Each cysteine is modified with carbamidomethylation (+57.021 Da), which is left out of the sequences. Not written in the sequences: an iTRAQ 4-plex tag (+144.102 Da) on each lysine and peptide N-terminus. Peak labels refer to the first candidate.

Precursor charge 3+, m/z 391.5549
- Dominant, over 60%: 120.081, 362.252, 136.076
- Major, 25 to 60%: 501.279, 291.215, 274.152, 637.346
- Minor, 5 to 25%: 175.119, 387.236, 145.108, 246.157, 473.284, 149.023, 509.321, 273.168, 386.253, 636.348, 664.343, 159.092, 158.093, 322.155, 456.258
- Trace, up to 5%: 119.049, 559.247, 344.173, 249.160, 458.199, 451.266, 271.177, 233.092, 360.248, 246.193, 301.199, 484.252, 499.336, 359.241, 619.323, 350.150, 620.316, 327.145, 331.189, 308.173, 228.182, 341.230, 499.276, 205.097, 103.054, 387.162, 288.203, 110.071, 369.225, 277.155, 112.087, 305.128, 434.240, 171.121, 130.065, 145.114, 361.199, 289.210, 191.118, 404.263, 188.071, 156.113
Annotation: 291.215 y(1); 362.252 y(2); 509.321 y(3); 274.152 b(1); 387.236 b(2); 501.279 b(3); 664.343 b(4); 369.225 b(2)-H2O; 484.252 b(3)-NH3; 246.157 a(1); 359.241 a(2); 473.284 a(3); 636.348 a(4); 120.081 imm. F; 136.076 imm. Y; 145.108 intact tag
Best hit: ELNYFAK
Match confidence: 0.98
Also possible: -
Mods: only the fixed ones
Calculated mass: 1171.6481 Da
Share of listed intensity explained: 70%
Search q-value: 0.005
Observed mass: 1171.643 Da
Stretches of unproven order: none

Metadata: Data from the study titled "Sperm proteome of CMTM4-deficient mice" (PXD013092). Sample source (organism): Mus musculus. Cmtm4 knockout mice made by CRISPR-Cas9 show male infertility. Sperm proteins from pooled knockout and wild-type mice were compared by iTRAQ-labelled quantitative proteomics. The sample: material: sperm; itraq mix: Cmtm4 knockout and wild type. Proteolysis was carried out with trypsin. Acquisition was done on Q Exactive.